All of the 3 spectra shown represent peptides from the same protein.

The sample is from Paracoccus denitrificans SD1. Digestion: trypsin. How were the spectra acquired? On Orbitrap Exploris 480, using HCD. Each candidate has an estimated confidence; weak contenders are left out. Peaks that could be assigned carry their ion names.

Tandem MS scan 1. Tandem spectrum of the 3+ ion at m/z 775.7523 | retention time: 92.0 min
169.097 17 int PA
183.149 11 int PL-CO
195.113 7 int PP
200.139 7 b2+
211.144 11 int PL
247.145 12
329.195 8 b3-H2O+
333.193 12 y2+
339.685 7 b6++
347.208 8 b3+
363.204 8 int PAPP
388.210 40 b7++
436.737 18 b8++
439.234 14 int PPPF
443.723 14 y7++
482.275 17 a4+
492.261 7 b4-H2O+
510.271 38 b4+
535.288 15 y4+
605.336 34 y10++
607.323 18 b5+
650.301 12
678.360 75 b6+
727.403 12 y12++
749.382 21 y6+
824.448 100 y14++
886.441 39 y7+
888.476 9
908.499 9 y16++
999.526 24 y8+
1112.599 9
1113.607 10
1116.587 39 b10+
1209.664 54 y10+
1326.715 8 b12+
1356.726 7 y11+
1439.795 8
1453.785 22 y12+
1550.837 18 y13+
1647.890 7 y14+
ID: KAFYPAPPPFPLLHVDTTWK
Estimated confidence: 99%
Lower-ranked matches: nothing close

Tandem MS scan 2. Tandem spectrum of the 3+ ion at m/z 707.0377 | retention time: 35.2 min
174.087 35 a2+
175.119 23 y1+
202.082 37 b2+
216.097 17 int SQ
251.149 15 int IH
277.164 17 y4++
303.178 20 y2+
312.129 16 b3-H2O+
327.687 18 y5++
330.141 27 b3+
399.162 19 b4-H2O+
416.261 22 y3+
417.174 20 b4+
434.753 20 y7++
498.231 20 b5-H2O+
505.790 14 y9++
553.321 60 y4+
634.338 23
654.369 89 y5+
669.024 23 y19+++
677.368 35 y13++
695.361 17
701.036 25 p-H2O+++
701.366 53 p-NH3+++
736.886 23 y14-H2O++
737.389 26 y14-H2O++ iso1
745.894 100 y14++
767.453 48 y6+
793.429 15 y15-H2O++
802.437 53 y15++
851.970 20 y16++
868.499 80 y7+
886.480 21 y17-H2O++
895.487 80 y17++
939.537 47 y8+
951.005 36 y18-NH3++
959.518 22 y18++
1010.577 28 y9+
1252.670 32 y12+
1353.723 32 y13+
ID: NSQSVIHTGGQAATLTHLQR
Estimated confidence: 99%
Lower-ranked matches: nothing close

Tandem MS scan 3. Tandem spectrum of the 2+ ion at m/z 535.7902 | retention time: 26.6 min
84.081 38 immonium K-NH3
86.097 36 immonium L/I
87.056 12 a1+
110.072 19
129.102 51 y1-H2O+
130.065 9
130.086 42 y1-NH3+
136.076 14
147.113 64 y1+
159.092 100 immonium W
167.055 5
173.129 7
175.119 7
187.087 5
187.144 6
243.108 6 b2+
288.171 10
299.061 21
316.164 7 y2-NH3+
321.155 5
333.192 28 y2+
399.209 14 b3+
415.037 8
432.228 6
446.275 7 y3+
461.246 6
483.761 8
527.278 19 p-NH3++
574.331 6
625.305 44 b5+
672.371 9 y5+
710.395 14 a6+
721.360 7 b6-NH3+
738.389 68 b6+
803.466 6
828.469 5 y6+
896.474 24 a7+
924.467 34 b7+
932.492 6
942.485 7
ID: NQRPELWK
Estimated confidence: 99%
Lower-ranked matches: nothing close

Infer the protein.
Sulfate adenylyltransferase subunit 2 (cysD, A1BAB5).

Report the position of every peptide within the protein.
NSQSVIHTGGQAATLTHLQR (2-21), KAFYPAPPPFPLLHVDTTWK (59-78), NQRPELWK (171-178).

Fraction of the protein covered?
The peptides include 48 of the 311 residues of the protein (15%).